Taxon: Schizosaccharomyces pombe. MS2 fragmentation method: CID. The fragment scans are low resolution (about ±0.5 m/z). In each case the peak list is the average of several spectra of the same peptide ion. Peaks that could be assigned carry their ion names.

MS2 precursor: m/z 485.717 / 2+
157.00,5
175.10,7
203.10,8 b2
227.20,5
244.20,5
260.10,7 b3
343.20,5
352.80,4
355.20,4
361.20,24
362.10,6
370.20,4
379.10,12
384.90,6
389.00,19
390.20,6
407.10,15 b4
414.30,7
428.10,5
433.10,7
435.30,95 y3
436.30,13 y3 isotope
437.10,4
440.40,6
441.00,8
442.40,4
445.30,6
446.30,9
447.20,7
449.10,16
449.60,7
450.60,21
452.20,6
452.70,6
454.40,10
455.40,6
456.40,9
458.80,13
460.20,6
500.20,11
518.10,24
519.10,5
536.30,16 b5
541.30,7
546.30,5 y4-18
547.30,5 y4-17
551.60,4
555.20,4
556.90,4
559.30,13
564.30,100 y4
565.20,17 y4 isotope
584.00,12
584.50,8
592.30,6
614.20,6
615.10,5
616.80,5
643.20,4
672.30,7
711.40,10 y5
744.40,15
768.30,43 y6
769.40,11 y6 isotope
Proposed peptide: SDGFEPYR 99%
PTMs: none
Elemental formula: C43H59N11O15
Calculated monoisotopic mass: 969.4192 Da
Intensity explained: 45%
Backbone bonds with an ion: 4 of 7
Source protein: Proliferating cell nuclear antigen (pcn1, Q03392)
Species: Schizosaccharomyces pombe